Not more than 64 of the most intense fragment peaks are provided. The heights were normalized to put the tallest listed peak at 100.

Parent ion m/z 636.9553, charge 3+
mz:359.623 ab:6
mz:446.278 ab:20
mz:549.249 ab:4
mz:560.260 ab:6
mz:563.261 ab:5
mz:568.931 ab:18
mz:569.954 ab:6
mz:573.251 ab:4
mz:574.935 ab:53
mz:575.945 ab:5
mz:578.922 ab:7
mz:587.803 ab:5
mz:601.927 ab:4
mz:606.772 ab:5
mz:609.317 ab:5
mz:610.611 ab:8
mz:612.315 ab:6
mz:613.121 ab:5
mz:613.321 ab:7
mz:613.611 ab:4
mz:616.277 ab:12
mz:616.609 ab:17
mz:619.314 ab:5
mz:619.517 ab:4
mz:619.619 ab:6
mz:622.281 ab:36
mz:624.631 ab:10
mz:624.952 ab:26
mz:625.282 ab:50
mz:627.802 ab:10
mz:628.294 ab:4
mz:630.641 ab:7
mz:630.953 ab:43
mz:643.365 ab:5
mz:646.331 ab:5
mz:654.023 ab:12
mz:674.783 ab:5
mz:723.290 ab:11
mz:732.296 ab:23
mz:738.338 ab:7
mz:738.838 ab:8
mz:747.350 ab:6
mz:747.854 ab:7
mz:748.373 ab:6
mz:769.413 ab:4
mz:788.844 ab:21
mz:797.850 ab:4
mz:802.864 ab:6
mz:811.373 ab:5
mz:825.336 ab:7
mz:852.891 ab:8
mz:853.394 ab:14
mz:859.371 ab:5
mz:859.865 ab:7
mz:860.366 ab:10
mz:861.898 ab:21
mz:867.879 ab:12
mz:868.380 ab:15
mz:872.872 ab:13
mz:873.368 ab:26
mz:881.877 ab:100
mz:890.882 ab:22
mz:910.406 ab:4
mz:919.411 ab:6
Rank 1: unknown

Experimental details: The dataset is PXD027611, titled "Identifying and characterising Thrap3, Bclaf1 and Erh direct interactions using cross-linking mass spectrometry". Sample source (organism): Mus musculus. Recorded for this sample: strain: mouse embryonic stem cells; material: nuclear extract; treatment: DSSO cross-linking; extract: anti-ARID1A immunoprecipitation, high-pH reversed-phase fractionated. Digestion protease: trypsin. The measurements used Orbitrap Fusion Lumos as the mass spectrometer and CID for fragmentation.